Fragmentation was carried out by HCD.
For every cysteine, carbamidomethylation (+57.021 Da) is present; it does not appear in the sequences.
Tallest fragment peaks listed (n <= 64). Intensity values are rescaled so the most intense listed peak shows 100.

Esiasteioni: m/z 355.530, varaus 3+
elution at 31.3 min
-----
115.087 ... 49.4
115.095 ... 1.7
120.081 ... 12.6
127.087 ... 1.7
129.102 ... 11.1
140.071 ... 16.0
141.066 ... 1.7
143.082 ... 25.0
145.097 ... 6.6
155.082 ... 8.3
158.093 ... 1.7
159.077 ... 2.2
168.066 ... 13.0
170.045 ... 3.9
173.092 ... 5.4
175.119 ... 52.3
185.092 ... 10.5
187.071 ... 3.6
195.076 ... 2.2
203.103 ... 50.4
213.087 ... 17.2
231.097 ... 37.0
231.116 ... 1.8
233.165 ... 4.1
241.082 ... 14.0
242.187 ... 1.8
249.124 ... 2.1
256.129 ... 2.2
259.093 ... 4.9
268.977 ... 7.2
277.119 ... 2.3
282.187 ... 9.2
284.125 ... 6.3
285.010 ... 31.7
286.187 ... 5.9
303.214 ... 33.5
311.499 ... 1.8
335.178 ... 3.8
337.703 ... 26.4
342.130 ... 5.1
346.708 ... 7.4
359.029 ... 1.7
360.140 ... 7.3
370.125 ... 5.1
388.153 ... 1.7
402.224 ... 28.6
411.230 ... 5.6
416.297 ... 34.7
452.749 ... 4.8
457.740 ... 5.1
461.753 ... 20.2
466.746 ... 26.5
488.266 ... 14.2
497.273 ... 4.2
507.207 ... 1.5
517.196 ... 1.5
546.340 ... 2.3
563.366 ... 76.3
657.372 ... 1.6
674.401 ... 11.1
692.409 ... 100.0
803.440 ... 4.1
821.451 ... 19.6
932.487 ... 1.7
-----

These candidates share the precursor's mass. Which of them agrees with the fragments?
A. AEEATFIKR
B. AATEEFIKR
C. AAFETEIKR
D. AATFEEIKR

B (AATEEFIKR). Looking at matched b and y ions, we get 6 for A, 12 for B, 6 for C and 8 for D.

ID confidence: 0.99
Assigned peaks: 175.119 y(1) | 303.214 y(2) | 416.297 y(3) | 563.366 y(4) | 282.187 y(4)^2 | 692.409 y(5) | 346.708 y(5)^2 | 821.451 y(6) | 411.230 y(6)^2 | 461.753 y(7)^2 | 497.273 y(8)^2 | 143.082 b(2) | 158.093 y(1)-NH3 | 286.187 y(2)-NH3 | 546.340 y(4)-NH3 | 674.401 y(5)-H2O | 337.703 y(5)-H2O^2 | 803.440 y(6)-H2O | 402.224 y(6)-H2O^2 | 452.749 y(7)-H2O^2 | 488.266 y(8)-H2O^2 | 115.087 a(2) | 145.097 internal AT-CO | 155.082 internal AT-H2O | 173.092 internal AT | 203.103 internal TE-CO | 213.087 internal TE-H2O | 231.097 internal TE | 241.082 internal EE-H2O | 242.187 internal IK | 249.124 internal EF-CO | 259.093 internal EE | 277.119 internal EF | 342.130 internal TEE-H2O | 360.140 internal TEE | 507.207 internal TEEF | 120.081 Imm-F